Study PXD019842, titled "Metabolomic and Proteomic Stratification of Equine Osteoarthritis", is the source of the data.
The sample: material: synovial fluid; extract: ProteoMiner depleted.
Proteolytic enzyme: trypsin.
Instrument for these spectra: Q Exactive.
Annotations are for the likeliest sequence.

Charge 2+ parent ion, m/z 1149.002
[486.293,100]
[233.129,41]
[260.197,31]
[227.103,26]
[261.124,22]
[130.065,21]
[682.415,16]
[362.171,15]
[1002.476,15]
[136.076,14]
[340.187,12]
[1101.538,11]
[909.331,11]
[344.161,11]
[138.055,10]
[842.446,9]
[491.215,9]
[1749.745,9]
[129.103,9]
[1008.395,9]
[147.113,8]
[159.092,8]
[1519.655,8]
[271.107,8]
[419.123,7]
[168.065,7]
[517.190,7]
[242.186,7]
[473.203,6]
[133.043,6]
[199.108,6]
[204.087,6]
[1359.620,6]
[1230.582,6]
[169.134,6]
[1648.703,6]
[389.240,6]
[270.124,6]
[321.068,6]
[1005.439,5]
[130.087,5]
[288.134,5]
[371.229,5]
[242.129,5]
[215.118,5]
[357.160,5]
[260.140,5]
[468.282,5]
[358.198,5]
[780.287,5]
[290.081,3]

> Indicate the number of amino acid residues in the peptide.
The peptide has 18 residues.

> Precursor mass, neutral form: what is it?
Neutral mass: 2295.989 Da; formula: (m/z − 1.00728) × 2.

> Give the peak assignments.
- 129.10: y1-H2O
- 130.09: y1-NH3
- 133.04: immonium C(cam)
- 136.08: immonium Y
- 147.11: y1
- 159.09: immonium W
- 199.11: TP internal
- 227.10: PE internal
- 233.13: PY-CO internal
- 242.19: y2-H2O
- 260.14: a2
- 260.20: y2
- 261.12: PY internal
- 270.12: b2-H2O
- 288.13: b2
- 290.08: EC(cam) internal
- 321.07: C(cam)C(cam) internal
- 340.19: PEL internal
- 344.16: TPY-H2O internal
- 357.16: C(cam)PV internal
- 362.17: TPY internal
- 371.23: y3-H2O
- 389.24: y3
- 419.12: EC(cam)E internal
- 468.28: y4-H2O
- 486.29: y4
- 491.22: PYTE internal
- 517.19: VC(cam)C(cam)P internal
- 682.42: y6
- 780.29: PYTEC(cam)E internal
- 842.45: y7
- 1002.48: y8
- 1005.44: y16^2
- 1101.54: y9
- 1230.58: y10
- 1359.62: y11
- 1519.66: y12
- 1648.70: y13
- 1749.75: y14

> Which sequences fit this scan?
WTPYTEC(cam)EEVC(cam)C(cam)PVPELK, probability 0.99

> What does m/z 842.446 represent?
The signal at m/z 842.446 is annotated y7: the last 7 residues (CPVPELK), charge 1+.

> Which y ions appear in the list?
y1, y2, y3, y4, y6, y7, y8, y9, y10, y11, y12, y13, y14 and y16.

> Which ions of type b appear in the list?
b2.

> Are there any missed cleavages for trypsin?
None.